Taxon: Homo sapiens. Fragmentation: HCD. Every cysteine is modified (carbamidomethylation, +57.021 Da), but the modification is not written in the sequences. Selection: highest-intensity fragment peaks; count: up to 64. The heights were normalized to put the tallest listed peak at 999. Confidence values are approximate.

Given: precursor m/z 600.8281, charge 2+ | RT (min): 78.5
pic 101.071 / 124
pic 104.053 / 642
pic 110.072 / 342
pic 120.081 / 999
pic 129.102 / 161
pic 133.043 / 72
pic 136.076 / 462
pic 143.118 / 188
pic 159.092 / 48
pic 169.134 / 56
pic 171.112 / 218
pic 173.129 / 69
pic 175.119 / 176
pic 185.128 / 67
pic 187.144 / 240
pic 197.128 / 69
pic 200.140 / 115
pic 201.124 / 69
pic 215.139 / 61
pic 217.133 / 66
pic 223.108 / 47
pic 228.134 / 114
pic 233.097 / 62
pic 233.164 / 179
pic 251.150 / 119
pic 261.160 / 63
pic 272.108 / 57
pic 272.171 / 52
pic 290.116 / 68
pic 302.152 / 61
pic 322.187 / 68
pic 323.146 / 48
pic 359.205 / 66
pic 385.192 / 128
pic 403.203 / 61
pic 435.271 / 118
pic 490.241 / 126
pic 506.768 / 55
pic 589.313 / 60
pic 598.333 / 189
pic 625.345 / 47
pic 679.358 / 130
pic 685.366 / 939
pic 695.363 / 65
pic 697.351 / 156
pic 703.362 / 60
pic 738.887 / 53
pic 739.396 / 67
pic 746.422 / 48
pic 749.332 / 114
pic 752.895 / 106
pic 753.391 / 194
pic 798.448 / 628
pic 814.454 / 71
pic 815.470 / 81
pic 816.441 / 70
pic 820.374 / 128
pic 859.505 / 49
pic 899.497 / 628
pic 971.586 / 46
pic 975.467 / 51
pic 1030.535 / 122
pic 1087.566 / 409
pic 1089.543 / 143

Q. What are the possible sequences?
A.
1) LGMTLSYLFR [almost certain, 99%]

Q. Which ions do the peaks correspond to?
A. imm F at 120.081, y5 at 685.366, imm M at 104.053, y6 at 798.448, y7 at 899.497, imm Y at 136.076, y9 at 1087.566, internal-TL-CO at 187.144, b2 at 171.112, y4 at 598.333, a2 at 143.118, internal-LF-CO at 233.164, y1 at 175.119, b4-H2O at 385.192, y8 at 1030.535, y3 at 435.271, internal-LS at 201.124, internal-LS-CO at 173.129, internal-TL-H2O at 197.128, y2 at 322.187, internal-GMT at 290.116, internal-LF at 261.160, internal-MT at 233.097, b4 at 403.203, b3 at 302.152, internal-TL at 215.139, internal-GMT-H2O at 272.108, y8-H2O^2 at 506.768